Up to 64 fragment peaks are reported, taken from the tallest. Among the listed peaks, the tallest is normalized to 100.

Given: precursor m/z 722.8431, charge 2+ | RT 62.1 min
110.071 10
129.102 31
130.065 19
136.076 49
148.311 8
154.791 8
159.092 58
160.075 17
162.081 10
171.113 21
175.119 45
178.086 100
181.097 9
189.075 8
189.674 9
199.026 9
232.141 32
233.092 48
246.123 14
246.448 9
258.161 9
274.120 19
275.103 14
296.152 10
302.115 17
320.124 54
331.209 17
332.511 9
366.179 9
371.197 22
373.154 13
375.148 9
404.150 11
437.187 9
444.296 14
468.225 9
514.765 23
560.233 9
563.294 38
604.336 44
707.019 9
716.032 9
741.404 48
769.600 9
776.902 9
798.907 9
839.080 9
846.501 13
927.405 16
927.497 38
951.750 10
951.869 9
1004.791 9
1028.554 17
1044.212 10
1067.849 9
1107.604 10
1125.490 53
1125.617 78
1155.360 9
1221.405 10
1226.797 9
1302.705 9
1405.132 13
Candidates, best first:
#1 (ac)-YNPTWHC(cam)IVGR | 0.99
Mods: acetylation on the N-terminus and carbamidomethylation on C7 | Formula: C65H93N19O17S | Intensity explained: 40%
Peak assignments: 175.119 y1 +R; 232.141 y2 +G; 331.209 y3 +V; 444.296 y4 +I; 604.336 y5 +C(cam); 371.197 y6++ +H; 514.765 y8++ +TW; 563.294 y9++ +P; 320.124 b2 +(ac)-YN; 302.115 b2-H2O; 178.086 a1; 110.071 H immonium; 136.076 Y immonium; 159.092 W immonium

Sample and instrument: The sample was prepared from Homo sapiens. Recorded for this sample: clinical group: histologically normal; time: adult; material: adrenal gland; extract: SDS-PAGE gel protein fractionation; method: gel fractionation, LTQ Orbitrap Elite; fraction: 23. The proteins were cleaved with trypsin. These are HCD spectra.